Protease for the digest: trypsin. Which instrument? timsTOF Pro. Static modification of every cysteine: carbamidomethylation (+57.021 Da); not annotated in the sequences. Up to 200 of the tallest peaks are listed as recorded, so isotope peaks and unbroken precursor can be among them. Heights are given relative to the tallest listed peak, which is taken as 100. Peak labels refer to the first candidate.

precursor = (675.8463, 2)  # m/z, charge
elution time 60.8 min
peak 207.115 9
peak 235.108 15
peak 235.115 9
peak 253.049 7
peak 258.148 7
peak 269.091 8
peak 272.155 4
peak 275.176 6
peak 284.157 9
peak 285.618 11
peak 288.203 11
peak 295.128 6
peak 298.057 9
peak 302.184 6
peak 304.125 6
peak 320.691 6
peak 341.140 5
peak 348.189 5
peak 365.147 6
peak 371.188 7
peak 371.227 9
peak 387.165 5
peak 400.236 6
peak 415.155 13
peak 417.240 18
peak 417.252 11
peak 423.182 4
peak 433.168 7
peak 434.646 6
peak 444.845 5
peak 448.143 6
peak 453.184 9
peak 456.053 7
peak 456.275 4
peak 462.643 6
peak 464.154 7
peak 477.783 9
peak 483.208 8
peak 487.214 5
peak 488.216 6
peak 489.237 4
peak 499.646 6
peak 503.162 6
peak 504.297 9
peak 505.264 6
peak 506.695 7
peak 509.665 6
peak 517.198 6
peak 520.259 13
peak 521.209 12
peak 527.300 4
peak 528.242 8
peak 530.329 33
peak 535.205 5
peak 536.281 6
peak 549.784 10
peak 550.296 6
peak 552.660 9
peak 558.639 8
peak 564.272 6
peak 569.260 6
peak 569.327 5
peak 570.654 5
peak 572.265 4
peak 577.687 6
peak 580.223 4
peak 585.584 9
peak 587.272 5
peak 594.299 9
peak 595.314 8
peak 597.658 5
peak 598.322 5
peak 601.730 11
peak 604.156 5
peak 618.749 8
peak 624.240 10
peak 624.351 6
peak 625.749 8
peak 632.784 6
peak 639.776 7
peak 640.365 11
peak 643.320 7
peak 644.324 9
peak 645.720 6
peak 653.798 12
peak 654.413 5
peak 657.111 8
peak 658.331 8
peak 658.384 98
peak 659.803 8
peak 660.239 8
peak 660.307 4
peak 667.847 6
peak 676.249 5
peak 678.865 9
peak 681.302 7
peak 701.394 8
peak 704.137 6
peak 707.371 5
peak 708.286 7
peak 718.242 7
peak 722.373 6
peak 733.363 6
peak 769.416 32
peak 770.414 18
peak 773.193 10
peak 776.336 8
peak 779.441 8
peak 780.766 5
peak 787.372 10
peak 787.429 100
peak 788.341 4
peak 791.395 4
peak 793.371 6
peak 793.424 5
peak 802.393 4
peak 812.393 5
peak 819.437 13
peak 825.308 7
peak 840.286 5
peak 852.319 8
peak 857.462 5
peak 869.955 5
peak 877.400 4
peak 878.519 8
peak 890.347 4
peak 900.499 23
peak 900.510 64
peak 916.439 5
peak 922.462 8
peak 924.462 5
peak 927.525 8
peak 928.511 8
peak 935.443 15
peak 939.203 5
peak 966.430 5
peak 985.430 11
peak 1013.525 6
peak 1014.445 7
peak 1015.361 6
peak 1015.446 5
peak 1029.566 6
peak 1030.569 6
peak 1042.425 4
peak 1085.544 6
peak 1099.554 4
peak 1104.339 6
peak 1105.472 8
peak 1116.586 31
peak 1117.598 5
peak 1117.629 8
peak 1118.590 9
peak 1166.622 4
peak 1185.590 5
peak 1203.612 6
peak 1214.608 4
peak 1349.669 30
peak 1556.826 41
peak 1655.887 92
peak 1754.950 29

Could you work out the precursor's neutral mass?
Take the m/z, subtract 1.00728, multiply what remains by 2, and you get 1349.678 Da.

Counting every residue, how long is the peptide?
11 residues long.

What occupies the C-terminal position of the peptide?
That is arginine (R).

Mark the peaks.
- y2 +LR, 288.203
- y3 +E, 417.240
- y4 +I, 530.329
- y5 +Q, 658.384
- y6 +E, 787.429
- y7 +L, 900.510
- y8 +E, 1029.566
- y9 +S, 1116.586
- y10 +S, 1203.612
- b2 +FS, 235.108
- b5 +SEL, 564.272
- y5-H2O, 640.365
- y5-H2O^2, 320.691
- y6-H2O, 769.416
- y9-NH3, 1099.554
- y9-H2O^2, 549.784
- y10-H2O, 1185.590
- b3-H2O, 304.125
- b4-H2O, 433.168
- b8-H2O, 916.439
- a2, 207.115
- y6-H2O isotope, 770.414
- y8 isotope, 1030.569
- y9 isotope, 1117.598

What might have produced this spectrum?
FSSELEQIELR (prob. 99%)

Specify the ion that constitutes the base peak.
m/z 787.429 is identified as y6, representing the last 6 residues (EQIELR), charge 1+.

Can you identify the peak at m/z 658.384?
The ion y5 accounts for m/z 658.384: the last 5 residues (QIELR), charge 1+.

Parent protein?
Translation machinery-associated protein 16 (TMA16, Q3T071), residues 85 to 95.